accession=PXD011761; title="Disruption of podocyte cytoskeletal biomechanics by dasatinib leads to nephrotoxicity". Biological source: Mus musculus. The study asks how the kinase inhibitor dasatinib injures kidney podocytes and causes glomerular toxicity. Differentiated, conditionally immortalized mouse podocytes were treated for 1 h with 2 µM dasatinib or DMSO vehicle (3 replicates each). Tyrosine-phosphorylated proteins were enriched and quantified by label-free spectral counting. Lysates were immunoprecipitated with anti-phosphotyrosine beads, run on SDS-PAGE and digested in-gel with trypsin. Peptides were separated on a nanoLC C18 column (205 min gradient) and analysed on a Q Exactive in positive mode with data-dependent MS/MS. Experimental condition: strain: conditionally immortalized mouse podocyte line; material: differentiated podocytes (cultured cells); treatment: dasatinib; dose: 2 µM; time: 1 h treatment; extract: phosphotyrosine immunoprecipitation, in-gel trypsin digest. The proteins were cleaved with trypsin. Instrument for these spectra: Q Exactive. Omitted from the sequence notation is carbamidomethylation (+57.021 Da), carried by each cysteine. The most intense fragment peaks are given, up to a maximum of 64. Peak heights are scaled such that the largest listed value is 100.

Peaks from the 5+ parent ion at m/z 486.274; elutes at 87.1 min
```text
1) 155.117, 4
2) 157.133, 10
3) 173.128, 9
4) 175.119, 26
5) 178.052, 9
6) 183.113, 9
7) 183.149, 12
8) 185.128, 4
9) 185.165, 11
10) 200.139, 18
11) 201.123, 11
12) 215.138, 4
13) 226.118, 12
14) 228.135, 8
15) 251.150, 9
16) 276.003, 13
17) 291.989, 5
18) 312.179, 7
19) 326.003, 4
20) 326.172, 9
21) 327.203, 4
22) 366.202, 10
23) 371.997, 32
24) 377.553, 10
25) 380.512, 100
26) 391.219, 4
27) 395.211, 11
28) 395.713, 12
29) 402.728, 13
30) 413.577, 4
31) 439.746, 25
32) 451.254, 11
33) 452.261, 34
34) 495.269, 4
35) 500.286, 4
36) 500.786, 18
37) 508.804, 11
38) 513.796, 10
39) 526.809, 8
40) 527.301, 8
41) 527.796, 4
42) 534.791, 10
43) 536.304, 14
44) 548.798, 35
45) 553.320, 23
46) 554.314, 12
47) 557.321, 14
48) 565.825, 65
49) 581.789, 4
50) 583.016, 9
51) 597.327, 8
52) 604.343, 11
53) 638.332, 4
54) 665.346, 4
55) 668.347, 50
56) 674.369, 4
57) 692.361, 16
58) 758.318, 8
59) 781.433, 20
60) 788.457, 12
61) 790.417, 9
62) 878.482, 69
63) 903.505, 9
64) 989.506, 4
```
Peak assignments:
175.12 → y1 +R
312.18 → y2 +H
553.32 → y4 +LQ
668.35 → y5 +D
781.43 → y6 +L
391.22 → y6²⁺
878.48 → y7 +P
439.75 → y7²⁺
228.14 → b2 +NL
327.20 → b3 +V
565.83 → b11²⁺
377.55 → b11³⁺
200.14 → a2
226.12 → int PGA
326.17 → int PLD
Candidate: NLVLHTARPGAPPPQPLDLQHR
Match confidence: highly likely
Elemental formula: C108H175N35O29
Theoretical neutral mass: 2426.3295 Da
Share of listed intensity explained: 37%
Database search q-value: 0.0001
Organism: Mus musculus